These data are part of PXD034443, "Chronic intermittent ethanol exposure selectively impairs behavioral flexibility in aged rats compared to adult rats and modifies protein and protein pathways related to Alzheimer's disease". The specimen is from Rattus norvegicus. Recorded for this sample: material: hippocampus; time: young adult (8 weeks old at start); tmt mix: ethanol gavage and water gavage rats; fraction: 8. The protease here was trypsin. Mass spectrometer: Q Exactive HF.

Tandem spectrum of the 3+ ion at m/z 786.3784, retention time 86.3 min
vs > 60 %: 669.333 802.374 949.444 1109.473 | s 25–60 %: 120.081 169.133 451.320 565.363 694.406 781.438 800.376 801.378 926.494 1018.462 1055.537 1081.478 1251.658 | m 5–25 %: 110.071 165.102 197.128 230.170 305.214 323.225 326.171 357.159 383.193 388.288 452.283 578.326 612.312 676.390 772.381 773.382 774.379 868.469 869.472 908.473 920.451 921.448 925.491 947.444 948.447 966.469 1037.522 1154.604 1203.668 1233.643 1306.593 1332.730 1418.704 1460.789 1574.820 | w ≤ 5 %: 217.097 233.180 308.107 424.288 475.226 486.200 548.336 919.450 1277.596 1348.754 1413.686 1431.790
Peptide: (tmtpro)-FC(cam)GMFC(cam)PVEGSSENK(tmtpro) (confidence 0.99)
Molecular formula: C89[13C]14H159N21[15N]4O31S3
Monoisotopic mass: 2356.1147 Da
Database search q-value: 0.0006
Measured neutral mass: 2356.113 Da
Ion assignments: y1 451.32; y2 565.36; y3 694.41; y4 781.44; y5 868.47; y6 925.49; b1 452.28; b2 612.31; b3 669.33; b4 800.38; b5 947.44; y2-NH3 548.34; y3-H2O 676.39; a1 424.29; a4 772.38; a5 919.45; int. PVE 326.17; int. C(cam)PV 357.16; int. PVEG 383.19; int. C(cam)PVE 486.20; Imm-F 120.08; tag ion 305.21